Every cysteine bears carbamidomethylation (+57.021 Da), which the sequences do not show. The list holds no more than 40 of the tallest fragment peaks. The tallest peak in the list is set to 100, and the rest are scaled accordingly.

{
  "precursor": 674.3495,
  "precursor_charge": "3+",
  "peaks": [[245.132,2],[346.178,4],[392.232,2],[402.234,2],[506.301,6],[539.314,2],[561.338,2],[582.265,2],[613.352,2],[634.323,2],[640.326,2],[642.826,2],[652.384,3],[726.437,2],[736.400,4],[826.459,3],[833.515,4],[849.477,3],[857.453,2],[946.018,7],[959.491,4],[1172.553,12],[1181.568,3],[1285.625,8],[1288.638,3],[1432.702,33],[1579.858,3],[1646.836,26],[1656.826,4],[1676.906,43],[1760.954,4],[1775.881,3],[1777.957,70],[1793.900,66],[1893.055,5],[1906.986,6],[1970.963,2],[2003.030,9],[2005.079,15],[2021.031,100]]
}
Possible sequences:
- NLFK(hib)FICDASSLHQVR 85%
Modifications: hydroxyisobutyrylation on K4 | Molecular formula: C90H141N25O26S | Mass error: +3.3 ppm | Share of listed intensity explained: 57% | Backbone bonds with an ion: 9 of 15 | Neutral mass: 2020.027 Da | Order not fixed by the main ion series: C7-A9, H13-R16
What each peak is: 2021.031 is prec | 1793.900 is y14 | 1432.702 is y12 | 1646.836 is y13 | 1172.553 is y10 | 1285.625 is y11 | 1906.986 is y15 | 736.400 is b5 | 849.477 is b6 | 652.384 is y5 | 826.459 is y7 | 1775.881 is y14-H2O | 634.323 is y11-H2O++ | 539.314 is y4

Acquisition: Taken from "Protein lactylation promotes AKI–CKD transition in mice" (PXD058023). Sample from Mus musculus. Sample conditions: material: kidney. The protease used was trypsin. The spectra were recorded on timsTOF Pro. Processing: isotope clusters collapsed and converted to charge 1; other peaks left as measured.